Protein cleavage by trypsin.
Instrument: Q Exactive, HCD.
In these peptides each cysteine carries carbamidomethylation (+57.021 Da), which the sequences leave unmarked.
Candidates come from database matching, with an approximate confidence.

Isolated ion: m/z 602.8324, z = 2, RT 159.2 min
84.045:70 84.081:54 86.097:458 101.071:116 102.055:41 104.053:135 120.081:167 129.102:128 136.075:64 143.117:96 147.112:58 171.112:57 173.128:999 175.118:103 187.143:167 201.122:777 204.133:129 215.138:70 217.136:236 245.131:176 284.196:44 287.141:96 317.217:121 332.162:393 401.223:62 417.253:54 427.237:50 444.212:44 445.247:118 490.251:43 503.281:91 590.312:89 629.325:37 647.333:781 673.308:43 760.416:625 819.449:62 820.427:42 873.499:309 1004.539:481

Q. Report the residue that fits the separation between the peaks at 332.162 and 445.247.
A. Observed 113.085, residue mass 113.084, matched to leucine or isoleucine (L/I).

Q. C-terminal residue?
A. The residue is lysine (K).

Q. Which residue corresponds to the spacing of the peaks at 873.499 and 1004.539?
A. Subtraction gives 131.040, which matches the residue mass of methionine (M) (131.040).

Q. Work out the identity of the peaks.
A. 173.128: a2+, 647.333: y7+, 201.122: b2+, 760.416: y8+, 1004.539: y10+, 86.097: Imm-L/I, 332.162: b3+, 873.499: y9+, 217.136: internal ML-CO, 245.131: internal ML, 104.053: Imm-M, 204.133: y2+, 129.102: y1-H2O+, 317.217: y3+, 445.247: b4+, 143.117: internal LG-CO, 503.281: y5+, 590.312: y6+, 84.045: Imm-E-H2O, 147.112: y1+, 171.112: internal LG, 84.081: Imm-K-NH3, 417.253: a4+, 427.237: b4-H2O+, 284.196: internal LLG, 102.055: Imm-E, 629.325: y7-H2O+

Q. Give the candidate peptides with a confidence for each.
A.
1) TVMLLGSGELGK | 0.99